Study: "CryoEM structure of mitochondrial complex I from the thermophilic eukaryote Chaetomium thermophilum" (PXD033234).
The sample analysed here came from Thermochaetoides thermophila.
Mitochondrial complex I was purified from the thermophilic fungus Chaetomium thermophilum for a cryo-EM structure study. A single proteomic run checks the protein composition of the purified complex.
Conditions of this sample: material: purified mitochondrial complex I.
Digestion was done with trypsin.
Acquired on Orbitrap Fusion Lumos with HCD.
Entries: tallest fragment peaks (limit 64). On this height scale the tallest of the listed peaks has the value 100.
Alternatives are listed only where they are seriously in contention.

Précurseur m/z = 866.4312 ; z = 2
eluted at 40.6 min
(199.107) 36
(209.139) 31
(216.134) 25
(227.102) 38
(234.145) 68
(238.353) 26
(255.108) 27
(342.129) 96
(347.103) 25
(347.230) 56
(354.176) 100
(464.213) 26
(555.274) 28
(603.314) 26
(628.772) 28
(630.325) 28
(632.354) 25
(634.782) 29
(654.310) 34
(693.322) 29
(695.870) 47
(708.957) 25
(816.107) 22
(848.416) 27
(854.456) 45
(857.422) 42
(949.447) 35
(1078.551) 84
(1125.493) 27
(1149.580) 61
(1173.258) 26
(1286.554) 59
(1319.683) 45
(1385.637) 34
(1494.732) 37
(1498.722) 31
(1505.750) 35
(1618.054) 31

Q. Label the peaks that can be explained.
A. a2 at 199.107 | y2-18 at 216.134 | b2 at 227.102 | y2 at 234.145 | b3 at 342.129 | y3 at 347.230 | b13-18^2+ at 634.782 | b7 at 654.310 | b14^2+ at 693.322 | y14^2+ at 695.870 | y8 at 854.456 | precursor-18^2+ at 857.422 | b10 at 949.447 | y10 at 1078.551 | y11 at 1149.580 | b13 at 1286.554 | y13 at 1319.683 | b14 at 1385.637 | b15 at 1498.722 | y15 at 1505.750

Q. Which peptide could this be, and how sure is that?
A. PEDAGLASHASSYVLSK
Probability correct: 0.99